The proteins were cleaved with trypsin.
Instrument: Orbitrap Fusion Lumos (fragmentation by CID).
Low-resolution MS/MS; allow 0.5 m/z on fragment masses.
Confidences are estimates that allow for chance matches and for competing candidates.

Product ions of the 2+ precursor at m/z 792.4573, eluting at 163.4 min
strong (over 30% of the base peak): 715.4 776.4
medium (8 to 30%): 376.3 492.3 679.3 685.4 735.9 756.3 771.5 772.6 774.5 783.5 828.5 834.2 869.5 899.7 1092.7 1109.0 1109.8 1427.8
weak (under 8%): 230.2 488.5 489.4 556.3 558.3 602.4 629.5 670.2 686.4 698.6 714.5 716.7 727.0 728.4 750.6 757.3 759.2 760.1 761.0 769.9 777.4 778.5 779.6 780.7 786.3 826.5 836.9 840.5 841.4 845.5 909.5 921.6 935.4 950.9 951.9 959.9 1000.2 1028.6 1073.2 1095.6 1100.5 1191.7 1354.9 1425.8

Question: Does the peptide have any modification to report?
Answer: Yes. Modification(s): a TMT 6/10/11-plex tag on the N-terminus and a TMT 6/10/11-plex tag on K9.

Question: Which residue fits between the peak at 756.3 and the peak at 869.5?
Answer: The separation is 113.2, consistent with leucine or isoleucine (L/I) at residue mass 113.1.

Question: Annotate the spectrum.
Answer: y1 (376.3), y2 (489.4), y4 (715.4), y5 (828.5), y6 (899.7), y7 (1028.6), y8 (1191.7), b2 (556.3), b3 (685.4), b4 (756.3), b5 (869.5), b7 (1095.6), a4 (728.4), a5 (841.4), precursor-H2O 2+ (783.5), b3 13C (686.4), b4 13C (757.3)

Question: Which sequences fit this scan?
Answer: [TMT6plex]-YYEALPELK[TMT6plex] (99%)

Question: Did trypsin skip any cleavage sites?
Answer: No, none.

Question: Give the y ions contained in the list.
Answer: y1, y2, y4, y5, y6, y7 and y8.

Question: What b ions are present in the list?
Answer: b2, b3, b4, b5 and b7.